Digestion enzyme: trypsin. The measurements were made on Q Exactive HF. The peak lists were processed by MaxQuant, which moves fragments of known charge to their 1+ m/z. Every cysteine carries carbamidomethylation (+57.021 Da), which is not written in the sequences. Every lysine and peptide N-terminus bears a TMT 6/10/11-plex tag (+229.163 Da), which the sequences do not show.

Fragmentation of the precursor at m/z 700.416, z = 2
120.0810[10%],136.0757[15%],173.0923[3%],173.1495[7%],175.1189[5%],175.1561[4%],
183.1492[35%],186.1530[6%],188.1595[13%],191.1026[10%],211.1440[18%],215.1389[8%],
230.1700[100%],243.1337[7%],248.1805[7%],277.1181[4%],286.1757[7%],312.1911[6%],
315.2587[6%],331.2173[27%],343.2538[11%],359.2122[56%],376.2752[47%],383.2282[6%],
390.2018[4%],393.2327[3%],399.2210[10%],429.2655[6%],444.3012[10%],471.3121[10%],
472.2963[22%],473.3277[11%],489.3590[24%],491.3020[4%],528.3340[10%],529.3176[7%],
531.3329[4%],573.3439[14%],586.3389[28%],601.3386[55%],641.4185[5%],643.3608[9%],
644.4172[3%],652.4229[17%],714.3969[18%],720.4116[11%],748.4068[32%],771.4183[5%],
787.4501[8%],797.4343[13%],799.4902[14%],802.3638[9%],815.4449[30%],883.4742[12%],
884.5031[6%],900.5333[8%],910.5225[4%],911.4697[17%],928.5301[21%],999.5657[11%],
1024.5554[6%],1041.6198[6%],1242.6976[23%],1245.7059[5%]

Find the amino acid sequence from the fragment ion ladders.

For the precursor at m/z 700.416 in charge state 2+, the neutral mass is 1398.817 Da.

From the C-terminus, the y series, with water plus one proton (19.018) as its origin:
y1 376.2752: +357.2574 = K(+229.16)
y2 489.3590: +113.0838 = L/I
y3 652.4229: +163.0639 = Y
y4 799.4902: +147.0673 = F
y5 928.5301: +129.0399 = E
y6 1041.6198: +113.0897 = L/I
Step from the last y ion to MH+: 358.20 = E with the terminal +229.16

b series, N-terminal residue first, counted from a proton (1.007):
b1 359.2122: +358.2049 = E with the terminal +229.16
b2 472.2963: +113.0841 = L/I
b3 601.3386: +129.0423 = E
b4 748.4068: +147.0682 = F
b5 911.4697: +163.0629 = Y
b6 1024.5554: +113.0857 = L/I
Mass difference, last b ion to MH+ minus H2O: 357.26 = K(+229.16)

Assigned peptide ELEFYLK, theoretical mass 1398.816 Da. Caveat: nothing in these steps tells L from I.

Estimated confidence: 99%
Peak labels: 376.2752 (y(1)); 489.3590 (y(2)); 652.4229 (y(3)); 799.4902 (y(4)); 928.5301 (y(5)); 1041.6198 (y(6)); 359.2122 (b(1)); 472.2963 (b(2)); 601.3386 (b(3)); 748.4068 (b(4)); 911.4697 (b(5)); 1024.5554 (b(6)); 910.5225 (y(5)-H2O); 331.2173 (a(1)); 444.3012 (a(2)); 573.3439 (a(3)); 720.4116 (a(4)); 883.4742 (a(5)); 215.1389 (internal LE-CO); 243.1337 (internal LE); 277.1181 (internal EF); 390.2018 (internal LEF); 120.0810 (F immonium); 136.0757 (Y immonium); 230.1700 (intact tag)